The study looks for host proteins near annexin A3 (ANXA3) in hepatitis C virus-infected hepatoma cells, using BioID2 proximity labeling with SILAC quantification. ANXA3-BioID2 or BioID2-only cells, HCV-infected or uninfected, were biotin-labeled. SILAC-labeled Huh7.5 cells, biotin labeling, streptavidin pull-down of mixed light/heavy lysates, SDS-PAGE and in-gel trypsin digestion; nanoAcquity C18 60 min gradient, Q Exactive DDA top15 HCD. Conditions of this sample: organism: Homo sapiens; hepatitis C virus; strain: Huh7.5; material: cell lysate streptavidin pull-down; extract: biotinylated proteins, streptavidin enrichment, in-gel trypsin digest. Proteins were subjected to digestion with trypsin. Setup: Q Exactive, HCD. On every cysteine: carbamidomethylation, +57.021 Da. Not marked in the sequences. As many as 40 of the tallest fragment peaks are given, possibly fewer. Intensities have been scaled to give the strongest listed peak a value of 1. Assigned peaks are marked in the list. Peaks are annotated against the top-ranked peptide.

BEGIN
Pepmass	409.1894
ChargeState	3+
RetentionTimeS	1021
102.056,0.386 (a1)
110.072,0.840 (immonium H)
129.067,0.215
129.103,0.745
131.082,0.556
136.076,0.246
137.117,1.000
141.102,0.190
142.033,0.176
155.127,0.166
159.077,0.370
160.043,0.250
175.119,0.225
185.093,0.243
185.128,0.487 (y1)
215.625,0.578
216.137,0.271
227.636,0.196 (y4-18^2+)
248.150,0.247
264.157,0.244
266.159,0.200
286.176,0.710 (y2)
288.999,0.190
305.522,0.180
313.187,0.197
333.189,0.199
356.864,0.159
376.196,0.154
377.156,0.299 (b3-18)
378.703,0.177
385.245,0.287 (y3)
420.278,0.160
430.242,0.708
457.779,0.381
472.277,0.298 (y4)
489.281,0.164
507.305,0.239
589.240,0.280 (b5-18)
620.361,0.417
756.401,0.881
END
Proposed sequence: EQHPDM(+15.99)SVTR(+10.01) (0.70)
Neutral mass: 1224.546 Da